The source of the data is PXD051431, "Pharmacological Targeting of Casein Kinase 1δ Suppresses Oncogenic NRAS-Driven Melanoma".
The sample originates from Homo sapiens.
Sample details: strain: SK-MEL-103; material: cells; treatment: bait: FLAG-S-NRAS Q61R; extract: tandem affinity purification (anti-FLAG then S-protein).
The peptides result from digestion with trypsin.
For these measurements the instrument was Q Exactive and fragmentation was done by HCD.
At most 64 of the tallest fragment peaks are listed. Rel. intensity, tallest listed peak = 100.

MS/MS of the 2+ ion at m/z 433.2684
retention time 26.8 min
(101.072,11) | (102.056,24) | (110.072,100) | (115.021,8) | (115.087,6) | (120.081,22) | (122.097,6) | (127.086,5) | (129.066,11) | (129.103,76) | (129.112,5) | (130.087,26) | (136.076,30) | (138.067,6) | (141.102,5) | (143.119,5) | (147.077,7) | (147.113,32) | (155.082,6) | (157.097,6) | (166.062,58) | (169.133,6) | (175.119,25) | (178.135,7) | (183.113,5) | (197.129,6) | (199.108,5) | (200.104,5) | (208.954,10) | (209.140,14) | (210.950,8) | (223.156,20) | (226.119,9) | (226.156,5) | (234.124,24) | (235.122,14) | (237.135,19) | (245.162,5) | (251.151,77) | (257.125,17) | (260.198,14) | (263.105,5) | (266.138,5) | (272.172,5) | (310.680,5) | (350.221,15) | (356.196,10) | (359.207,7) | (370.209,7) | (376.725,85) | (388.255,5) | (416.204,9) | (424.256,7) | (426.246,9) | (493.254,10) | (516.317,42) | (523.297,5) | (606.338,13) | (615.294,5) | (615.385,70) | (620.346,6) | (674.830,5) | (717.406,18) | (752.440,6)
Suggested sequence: LHNLQIK (98%)
Chemical formula: C39H68N12O10
Monoisotopic mass: 864.5181 Da
Mass error: +4.7 ppm
Explained intensity: 51%
Backbone bonds with an ion: 5 of 6
Fragment ions: 147.113 is y1, 260.198 is y2, 388.255 is y3, 615.385 is y5, 752.440 is y6, 376.725 is y6++, 251.151 is b2, 606.338 is b5, 129.103 is y1-H2O, 130.087 is y1-NH3, 223.156 is a2, 356.196 is int NLQ, 493.254 is int HNLQ, 101.072 is imm Q, 110.072 is imm H